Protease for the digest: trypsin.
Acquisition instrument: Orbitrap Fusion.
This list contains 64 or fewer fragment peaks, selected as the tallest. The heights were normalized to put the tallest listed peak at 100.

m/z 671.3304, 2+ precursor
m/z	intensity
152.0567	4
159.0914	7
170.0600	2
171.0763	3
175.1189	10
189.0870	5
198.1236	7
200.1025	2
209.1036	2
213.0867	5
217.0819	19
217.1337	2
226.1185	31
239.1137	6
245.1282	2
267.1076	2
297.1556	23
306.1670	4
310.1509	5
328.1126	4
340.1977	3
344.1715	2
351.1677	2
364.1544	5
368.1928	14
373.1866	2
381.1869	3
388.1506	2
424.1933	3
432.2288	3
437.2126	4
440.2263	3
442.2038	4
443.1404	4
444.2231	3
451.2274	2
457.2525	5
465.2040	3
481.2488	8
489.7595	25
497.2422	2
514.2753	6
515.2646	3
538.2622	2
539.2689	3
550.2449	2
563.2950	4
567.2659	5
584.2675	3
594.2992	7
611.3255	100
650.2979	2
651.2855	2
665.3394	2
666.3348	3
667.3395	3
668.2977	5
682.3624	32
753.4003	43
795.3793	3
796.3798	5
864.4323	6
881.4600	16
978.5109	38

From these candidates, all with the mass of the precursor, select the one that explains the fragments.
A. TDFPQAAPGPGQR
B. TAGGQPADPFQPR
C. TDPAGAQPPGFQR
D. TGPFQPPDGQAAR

Option A. The number of matched b and y ions is 13 for A, 1 for B, 3 for C and 1 for D.

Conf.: 0.99
Fragment matches:
  175.1189 y1
  189.0870 a2
  198.1236 int(PQ-CO)
  200.1025 int(QA)
  217.0819 b2
  217.1337 int(FP-CO)
  226.1185 int(PQ)
  245.1282 int(FP)
  297.1556 int(PQA)
  306.1670 y6^2
  364.1544 b3
  368.1928 int(PQAA)
  373.1866 int(FPQ)
  437.2126 int(PGPGQ)
  440.2263 y4-NH3
  444.2231 int(FPQA)
  457.2525 y4
  481.2488 y10-NH3^2
  489.7595 y10^2
  497.2422 y5-NH3
  514.2753 y5
  563.2950 y11^2
  594.2992 y6-NH3
  611.3255 y6
  665.3394 y7-NH3
  682.3624 y7
  753.4003 y8
  864.4323 y9-NH3
  881.4600 y9
  978.5109 y10